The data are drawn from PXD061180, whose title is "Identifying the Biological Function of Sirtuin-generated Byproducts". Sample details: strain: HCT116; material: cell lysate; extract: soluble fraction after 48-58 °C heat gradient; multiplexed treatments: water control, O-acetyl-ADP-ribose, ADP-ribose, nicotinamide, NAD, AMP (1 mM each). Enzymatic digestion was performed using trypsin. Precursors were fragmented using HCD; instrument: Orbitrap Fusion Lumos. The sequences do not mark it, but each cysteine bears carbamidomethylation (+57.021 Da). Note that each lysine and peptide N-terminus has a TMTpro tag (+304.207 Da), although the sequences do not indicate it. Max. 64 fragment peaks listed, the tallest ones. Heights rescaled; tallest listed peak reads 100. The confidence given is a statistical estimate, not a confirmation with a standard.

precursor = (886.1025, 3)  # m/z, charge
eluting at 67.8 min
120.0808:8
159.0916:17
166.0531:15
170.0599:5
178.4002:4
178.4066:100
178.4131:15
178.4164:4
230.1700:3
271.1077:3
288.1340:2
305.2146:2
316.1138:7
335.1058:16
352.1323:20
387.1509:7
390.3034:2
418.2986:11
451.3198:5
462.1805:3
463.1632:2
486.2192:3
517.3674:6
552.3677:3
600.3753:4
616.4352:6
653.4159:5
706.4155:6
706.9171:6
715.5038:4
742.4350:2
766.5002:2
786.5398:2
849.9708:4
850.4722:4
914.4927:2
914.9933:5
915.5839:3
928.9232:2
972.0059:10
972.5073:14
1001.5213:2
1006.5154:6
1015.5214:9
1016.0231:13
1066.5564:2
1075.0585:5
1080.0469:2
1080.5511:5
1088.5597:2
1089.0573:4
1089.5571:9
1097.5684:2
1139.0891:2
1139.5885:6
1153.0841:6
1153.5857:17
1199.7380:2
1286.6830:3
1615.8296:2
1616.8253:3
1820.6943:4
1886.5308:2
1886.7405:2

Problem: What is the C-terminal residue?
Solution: Residue: methionine (M).

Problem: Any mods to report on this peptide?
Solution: Yes, the following: oxidation on M20.

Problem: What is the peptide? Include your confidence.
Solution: IVVVAEQRPDASEEDSFQWM[Oxidation]
Match confidence: firm
Could also be: none found

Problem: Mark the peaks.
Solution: 120.0808: immonium F, 159.0916: immonium W, 166.0531: y1, 288.1340: y2-CH4SO, 305.2146: cleaved tag, 352.1323: y2, 390.3034: a1, 418.2986: b1, 462.1805: y3-H2O, 463.1632: y3-NH3, 517.3674: b2, 600.3753: b8^2, 616.4352: b3, 706.4155: b10^2, 706.9171: b10^2 iso1, 715.5038: b4, 786.5398: b5, 849.9708: b13^2, 850.4722: b13^2 iso1, 914.4927: b14^2, 914.9933: b14^2 iso1, 915.5839: b6, 972.0059: b15^2, 972.5073: b15^2 iso1, 1006.5154: b16-H2O^2, 1015.5214: b16^2, 1016.0231: b16^2 iso1, 1080.0469: b17-H2O^2, 1080.5511: b17-NH3^2, 1089.0573: b17^2, 1089.5571: b17^2 iso1, 1153.0841: b18^2, 1199.7380: b8

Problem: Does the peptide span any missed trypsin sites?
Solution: The peptide contains none.

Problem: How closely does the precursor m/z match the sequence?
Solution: Since the calculated m/z is 886.1010, the error works out to +1.7 ppm.